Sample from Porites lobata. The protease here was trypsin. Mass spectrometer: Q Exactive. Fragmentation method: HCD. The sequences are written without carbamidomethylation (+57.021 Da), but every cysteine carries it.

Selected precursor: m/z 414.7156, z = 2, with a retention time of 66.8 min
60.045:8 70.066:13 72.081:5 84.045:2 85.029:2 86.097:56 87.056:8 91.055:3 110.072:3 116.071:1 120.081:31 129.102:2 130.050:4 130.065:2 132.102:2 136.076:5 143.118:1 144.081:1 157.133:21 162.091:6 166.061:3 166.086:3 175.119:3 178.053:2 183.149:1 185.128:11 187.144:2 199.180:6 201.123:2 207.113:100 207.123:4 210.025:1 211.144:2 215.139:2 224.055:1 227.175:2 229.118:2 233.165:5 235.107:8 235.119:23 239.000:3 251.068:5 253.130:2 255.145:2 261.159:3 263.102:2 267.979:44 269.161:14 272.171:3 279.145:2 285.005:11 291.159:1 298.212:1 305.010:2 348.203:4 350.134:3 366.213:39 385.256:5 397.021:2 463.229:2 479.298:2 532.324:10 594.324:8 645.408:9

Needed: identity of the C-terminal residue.
Residue: leucine or isoleucine (L/I).

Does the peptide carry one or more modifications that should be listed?
No modifications to list.

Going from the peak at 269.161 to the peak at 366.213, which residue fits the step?
The spacing of 97.052 matches proline (P), whose residue mass is 97.053.

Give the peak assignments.
132.102: y1 +L, 269.161: y2 +H, 366.213: y3 +P, 479.298: y4 +I, 594.324: y5 +D, 235.107: b2 +SF, 350.134: b3 +D, 348.203: y3-H2O, 60.045: a1, 207.113: a2, 183.149: IP-CO internal, 201.123: DI-CO internal, 207.123: PH-CO internal, 211.144: IP internal, 229.118: DI internal, 235.119: PH internal, 263.102: FD internal, 463.229: DIPH internal, 70.066: immonium P, 86.097: immonium L/I, 110.072: immonium H, 120.081: immonium F

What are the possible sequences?
* SFDIPHL: 95%

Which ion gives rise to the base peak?
m/z 207.113 represents a2, namely the first 2 residues (SF), charge 1+, minus CO.

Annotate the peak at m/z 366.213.
Ion: y3. m/z: 366.213. Corresponds to the last 3 residues (PHL), charge 1+.

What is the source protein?
Dynamin-type G domain-containing protein (PLOB_00039450, A0ABN8MYD0), residues 37 to 43.